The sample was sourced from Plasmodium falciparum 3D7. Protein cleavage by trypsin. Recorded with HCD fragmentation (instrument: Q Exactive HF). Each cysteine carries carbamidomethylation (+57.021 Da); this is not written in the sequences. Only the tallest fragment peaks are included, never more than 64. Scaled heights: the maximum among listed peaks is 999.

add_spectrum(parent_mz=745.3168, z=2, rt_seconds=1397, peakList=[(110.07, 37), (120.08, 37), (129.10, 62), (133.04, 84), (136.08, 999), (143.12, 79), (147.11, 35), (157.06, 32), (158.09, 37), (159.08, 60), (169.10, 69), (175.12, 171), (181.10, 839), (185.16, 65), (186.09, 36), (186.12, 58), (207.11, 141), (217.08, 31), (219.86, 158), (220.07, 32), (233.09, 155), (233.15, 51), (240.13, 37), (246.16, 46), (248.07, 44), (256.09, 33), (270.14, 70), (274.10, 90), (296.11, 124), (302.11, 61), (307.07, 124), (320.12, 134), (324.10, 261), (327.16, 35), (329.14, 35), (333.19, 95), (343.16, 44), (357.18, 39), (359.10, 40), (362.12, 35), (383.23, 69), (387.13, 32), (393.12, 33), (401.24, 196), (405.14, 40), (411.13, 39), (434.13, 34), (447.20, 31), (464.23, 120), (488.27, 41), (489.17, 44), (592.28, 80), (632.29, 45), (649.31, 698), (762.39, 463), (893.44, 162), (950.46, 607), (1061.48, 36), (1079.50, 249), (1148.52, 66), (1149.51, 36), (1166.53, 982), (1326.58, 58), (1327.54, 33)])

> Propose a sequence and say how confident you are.
YCSEGMIGQMSAR, 99%

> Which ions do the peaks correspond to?
mz,ion
136.08,immonium Y
1166.53,y(11)
649.31,y(6)
950.46,y(9)
762.39,y(7)
324.10,b(2)
1079.50,y(10)
175.12,y(1)
893.44,y(8)
296.11,a(2)
464.23,y(4)
333.19,y(3)
274.10,internal SEG
133.04,immonium C(cam)
592.28,y(5)
1148.52,y(11)-H2O
159.08,internal SA
246.16,y(2)
248.07,internal CS
405.14,internal SEGM
411.13,b(3)
158.09,y(1)-NH3
186.09,internal GQ
1149.51,y(11)-NH3
1061.48,y(10)-H2O
434.13,internal CSEG
256.09,internal SEG-H2O
393.12,b(3)-H2O
220.07,internal CS-CO
217.08,internal SE
447.20,y(4)-NH3

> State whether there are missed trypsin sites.
Zero missed sites.

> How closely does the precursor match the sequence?
The deviation from the calculated m/z of 745.3153 is +2.1 ppm.

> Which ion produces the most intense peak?
At m/z 136.08: immonium Y, corresponding to the immonium ion of tyrosine.

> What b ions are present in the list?
b2 and b3.